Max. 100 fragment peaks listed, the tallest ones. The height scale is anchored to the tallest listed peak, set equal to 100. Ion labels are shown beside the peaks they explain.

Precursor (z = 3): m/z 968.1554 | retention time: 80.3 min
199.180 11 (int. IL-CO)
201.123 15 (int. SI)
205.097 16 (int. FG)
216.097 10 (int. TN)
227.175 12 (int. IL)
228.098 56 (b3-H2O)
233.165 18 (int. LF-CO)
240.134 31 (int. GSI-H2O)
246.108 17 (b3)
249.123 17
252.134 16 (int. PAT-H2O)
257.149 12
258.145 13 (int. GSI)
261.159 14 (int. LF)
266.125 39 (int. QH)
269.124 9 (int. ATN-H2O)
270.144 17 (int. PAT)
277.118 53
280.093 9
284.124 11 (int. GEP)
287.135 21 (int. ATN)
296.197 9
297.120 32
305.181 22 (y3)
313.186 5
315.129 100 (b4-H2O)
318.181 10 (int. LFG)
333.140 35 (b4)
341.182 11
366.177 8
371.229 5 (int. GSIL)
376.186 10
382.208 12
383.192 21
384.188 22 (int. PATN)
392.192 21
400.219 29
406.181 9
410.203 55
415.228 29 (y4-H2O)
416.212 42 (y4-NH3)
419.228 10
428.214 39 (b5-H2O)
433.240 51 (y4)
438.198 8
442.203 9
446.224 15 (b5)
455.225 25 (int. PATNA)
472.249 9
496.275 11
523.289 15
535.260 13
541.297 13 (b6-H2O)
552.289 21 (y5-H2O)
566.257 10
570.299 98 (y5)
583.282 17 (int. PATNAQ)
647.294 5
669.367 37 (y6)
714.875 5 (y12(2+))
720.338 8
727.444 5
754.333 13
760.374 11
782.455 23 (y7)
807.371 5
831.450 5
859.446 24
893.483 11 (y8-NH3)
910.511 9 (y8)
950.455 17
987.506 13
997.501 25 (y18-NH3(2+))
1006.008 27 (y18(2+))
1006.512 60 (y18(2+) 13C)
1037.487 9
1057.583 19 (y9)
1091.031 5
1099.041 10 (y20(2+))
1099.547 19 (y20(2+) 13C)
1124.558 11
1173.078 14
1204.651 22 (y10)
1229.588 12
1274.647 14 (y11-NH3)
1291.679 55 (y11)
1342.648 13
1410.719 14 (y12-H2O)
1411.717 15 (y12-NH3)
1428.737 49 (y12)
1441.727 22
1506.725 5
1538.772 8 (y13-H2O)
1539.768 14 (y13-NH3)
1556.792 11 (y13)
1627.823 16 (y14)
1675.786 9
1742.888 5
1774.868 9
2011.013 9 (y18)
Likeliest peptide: STGSILFGEPATNAQHSFFQLVHQGTK
Reliability: confident, 99%
Mods: none | Elemental formula: C130H196N36O40 | Precursor mass error: +1.2 ppm | Intensity explained: 68% | Protein match: Glucose-6-phosphate isomerase (PGI1, P12709) | Location: 383-409 | Protein's organism: Saccharomyces cerevisiae | Order not shown by the fragments: S1-G3, L6-F7, G8-E9, P10-N13, G25-K27

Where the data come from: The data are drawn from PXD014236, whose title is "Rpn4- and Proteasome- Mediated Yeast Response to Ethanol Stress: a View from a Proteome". This one is from Saccharomyces cerevisiae. Experimental condition: medium: YPD. Digestion enzyme: trypsin. Spectra from Q Exactive HF.